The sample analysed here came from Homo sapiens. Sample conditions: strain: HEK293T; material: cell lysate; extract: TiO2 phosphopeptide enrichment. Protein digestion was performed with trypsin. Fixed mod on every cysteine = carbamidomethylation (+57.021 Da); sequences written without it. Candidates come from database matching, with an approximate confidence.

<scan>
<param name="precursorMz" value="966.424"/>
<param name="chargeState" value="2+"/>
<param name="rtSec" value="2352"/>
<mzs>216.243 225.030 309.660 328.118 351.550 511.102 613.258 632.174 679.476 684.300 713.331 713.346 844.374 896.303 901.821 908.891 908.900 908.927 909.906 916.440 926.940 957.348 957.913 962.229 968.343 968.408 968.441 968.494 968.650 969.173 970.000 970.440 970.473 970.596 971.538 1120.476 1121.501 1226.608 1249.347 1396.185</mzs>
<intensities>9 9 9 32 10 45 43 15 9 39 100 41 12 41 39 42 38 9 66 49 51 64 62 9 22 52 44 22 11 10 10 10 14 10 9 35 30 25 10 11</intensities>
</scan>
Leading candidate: DRDPEAQFEMPY(+79.97)VVR
P(correct): 0.90
Competing matches: none close
PTMs: phosphorylation on Y12
Molecular formula: C81H123N22O29PS
Matched intensity: 28%
Organism: Homo sapiens
Stretches of unproven order: R2-E5, F8-E9, P11-R15
Explained peaks:
b5 613.258
b6 684.300
y5 713.331
y6 844.374
y14^2 908.900
precursor-NH3^2 957.913
y8 1120.476